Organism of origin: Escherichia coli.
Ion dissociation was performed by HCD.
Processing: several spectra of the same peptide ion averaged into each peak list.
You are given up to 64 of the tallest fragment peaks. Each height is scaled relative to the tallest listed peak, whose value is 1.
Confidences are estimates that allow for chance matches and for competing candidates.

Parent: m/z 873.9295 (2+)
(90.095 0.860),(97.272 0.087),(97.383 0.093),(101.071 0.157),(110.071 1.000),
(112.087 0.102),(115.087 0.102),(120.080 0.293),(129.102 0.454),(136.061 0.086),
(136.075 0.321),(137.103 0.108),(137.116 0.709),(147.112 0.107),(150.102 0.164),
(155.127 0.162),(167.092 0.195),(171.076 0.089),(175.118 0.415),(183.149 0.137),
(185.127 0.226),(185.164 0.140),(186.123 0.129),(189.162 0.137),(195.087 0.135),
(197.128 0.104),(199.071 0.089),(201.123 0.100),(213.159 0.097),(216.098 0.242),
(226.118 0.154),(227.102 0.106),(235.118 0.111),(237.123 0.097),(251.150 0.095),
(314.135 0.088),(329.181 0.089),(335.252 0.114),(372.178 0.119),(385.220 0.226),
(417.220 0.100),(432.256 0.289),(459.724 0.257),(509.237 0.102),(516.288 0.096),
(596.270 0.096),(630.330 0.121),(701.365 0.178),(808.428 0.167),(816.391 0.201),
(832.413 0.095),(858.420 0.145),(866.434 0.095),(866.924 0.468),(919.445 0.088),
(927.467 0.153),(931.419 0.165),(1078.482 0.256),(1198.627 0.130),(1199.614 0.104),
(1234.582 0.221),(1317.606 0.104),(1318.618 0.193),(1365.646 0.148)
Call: QKAANGVFDDANVQNR
Probability: 99%
Calculated mass: 1745.8445 Da | Cleavages seen: 9 of 15 | Taxon: Escherichia coli
Identified fragments: 101.071 is a1, 112.087 is Imm-R-NH3, 120.080 is Imm-F, 175.118 is y1, 417.220 is y3, 516.288 is y4, 630.330 is y5, 701.365 is y6, 816.391 is y7, 931.419 is y8, 1078.482 is y9, 1234.582 is y11